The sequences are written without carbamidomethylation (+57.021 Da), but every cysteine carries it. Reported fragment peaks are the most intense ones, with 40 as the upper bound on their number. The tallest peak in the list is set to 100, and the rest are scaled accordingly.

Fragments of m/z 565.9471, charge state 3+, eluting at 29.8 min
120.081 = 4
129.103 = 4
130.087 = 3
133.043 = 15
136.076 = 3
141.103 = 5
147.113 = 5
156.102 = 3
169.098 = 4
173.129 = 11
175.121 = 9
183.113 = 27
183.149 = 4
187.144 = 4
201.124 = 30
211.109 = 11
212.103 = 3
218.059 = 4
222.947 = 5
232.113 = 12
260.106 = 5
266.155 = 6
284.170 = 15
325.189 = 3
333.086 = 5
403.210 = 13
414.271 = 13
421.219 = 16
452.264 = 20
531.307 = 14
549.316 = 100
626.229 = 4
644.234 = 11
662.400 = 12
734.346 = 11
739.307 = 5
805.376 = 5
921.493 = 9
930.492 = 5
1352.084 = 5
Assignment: EVGCDTICVIPPAHK - very strong, 99%
Mods: only the fixed ones | Molecular formula: C72H118N20O23S2 | Calculated mass: 1694.8120 Da | Precursor mass error: +4.4 ppm | Matched intensity: 66% | Bond coverage: 7 of 14 | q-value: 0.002 | Source protein: NmrA-like domain-containing protein (SMACR_07352, A0A8S8ZP32) | Protein positions: 74-88 | Precursor neutral mass: 1694.819 Da | Order not shown by the fragments: E1-V2, G3-I7, C8-V9, P12-A13
Fragment ions:
y1-H2O	129.103
y1-NH3	130.087
Imm-C(cam)	133.043
PA-CO internal	141.103
y1	147.113
PA internal	169.098
a2	201.124
b2-H2O	211.109
GC internal	218.059
CV-CO internal	232.113
CV internal	260.106
y2	284.170
GCD internal	333.086
PPAH internal	403.210
y4	452.264
y5	549.316
b6-H2O	644.234
y6	662.400
y13++	734.346
y8	921.493

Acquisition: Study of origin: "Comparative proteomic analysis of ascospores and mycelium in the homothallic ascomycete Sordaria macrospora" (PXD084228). Species of origin: Sordaria macrospora. Recorded for this sample: genotype: wild type; medium: SWG medium. The digestion used trypsin. Fragment spectra were generated by HCD and measured on Q Exactive HF.